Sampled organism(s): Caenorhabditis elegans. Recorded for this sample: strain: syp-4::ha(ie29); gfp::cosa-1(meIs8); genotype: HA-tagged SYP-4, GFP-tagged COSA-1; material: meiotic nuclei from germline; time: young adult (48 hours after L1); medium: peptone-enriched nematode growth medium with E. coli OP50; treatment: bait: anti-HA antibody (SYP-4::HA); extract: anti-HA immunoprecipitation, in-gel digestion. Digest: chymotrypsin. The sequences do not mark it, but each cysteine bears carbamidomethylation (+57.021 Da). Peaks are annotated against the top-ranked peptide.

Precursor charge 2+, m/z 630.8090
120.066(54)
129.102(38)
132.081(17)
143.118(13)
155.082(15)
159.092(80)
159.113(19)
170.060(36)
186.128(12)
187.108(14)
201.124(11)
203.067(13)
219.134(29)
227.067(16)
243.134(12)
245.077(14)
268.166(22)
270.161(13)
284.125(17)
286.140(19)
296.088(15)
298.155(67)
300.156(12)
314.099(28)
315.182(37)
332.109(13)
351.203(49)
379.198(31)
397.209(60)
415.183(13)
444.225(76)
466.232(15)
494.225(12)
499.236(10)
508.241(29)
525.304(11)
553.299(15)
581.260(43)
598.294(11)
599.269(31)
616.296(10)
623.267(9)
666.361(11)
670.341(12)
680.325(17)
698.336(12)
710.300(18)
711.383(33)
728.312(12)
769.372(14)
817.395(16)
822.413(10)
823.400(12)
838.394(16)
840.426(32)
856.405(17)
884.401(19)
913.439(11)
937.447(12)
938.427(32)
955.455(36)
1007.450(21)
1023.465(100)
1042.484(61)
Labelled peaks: 120.066 -> y1 +T, 219.134 -> y2 +V, 817.395 -> y8, 315.182 -> b2 +WK, 444.225 -> b3 +E, 598.294 -> b5 +PG, 711.383 -> b6 +L, 840.426 -> b7 +E, 955.455 -> b8 +D, 1042.484 -> b9 +S, 201.124 -> y2-H2O, 298.155 -> b2-NH3, 822.413 -> b7-H2O, 823.400 -> b7-NH3, 937.447 -> b8-H2O, 938.427 -> b8-NH3, 268.166 -> internal PGL, 284.125 -> internal EPG, 300.156 -> internal GLE, 314.099 -> internal EDS-H2O, 332.109 -> internal EDS, 397.209 -> internal EPGL, 415.183 -> internal GLED, 599.269 -> internal PGLEDS, 159.092 -> immonium W
Likeliest peptide: WKEPGLEDSVT, 0.99
Formula: C56H85N13O20
Error: +0.1 ppm
Organism: Caenorhabditis elegans
Precursor neutral mass: 1259.603 Da
Peptide ends: one end was not made by the enzyme